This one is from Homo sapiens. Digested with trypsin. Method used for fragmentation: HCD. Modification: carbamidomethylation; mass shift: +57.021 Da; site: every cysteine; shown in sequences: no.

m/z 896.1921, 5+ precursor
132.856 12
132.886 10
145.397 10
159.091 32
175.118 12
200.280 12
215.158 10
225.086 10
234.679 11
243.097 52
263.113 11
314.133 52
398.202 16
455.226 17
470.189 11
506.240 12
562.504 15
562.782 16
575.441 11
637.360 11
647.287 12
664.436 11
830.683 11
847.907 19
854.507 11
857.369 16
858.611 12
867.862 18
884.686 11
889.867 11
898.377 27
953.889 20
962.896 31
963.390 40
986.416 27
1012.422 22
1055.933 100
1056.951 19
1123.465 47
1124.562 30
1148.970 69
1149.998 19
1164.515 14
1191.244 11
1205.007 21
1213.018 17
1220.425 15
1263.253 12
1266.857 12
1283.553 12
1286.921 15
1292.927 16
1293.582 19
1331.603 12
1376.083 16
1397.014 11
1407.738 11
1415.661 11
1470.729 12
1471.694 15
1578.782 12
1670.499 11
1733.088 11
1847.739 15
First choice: [Acetyl]-AEASSDPGAEEREELLGPTAQWSVEDEEEAVHEQCQHER
Estimated probability: 0.90
Also possible: nothing close
Mods: acetylation on the N-terminus | Chemical formula: C184H278N54O75S | Calculated mass: 4475.9320 Da | Mass error: -1.8 ppm | Backbone bonds with an ion: 14 of 38 | Taxon: Homo sapiens | Order taken from the database: A1-E2, S4-L16, G17-A20, D26-E29, A30-V31, Q34-E38
Peak assignments:
132.856 12 ?
132.886 10 ?
145.397 10 ?
159.091 32 W immonium
175.118 12 y1
200.280 12 ?
215.158 10 ?
225.086 10 b2-H2O
234.679 11 ?
243.097 52 b2
263.113 11 ?
314.133 52 b3
398.202 16 internal PTAQ
455.226 17 ?
470.189 11 b5-H2O
506.240 12 ?
562.504 15 ?
562.782 16 ?
575.441 11 ?
637.360 11 ?
647.287 12 y10++
664.436 11 ?
830.683 11 ?
847.907 19 ?
854.507 11 ?
857.369 16 y6
858.611 12 ?
867.862 18 ?
884.686 11 ?
889.867 11 y14-NH3++
898.377 27 y14++
953.889 20 y15-H2O++
962.896 31 y15++
963.390 40 y15++ iso1
986.416 27 y7
1012.422 22 y16++
1055.933 100 y17++
1056.951 19 ?
1123.465 47 y8
1124.562 30 ?
1148.970 69 y18++
1149.998 19 ?
1164.515 14 b32+++
1191.244 11 ?
1205.007 21 ?
1213.018 17 y19++
1220.425 15 ?
1263.253 12 ?
1266.857 12 ?
1283.553 12 ?
1286.921 15 ?
1292.927 16 ?
1293.582 19 y10
1331.603 12 ?
1376.083 16 y23++
1397.014 11 ?
1407.738 11 ?
1415.661 11 ?
1470.729 12 ?
1471.694 15 ?
1578.782 12 ?
1670.499 11 ?
1733.088 11 ?
1847.739 15 ?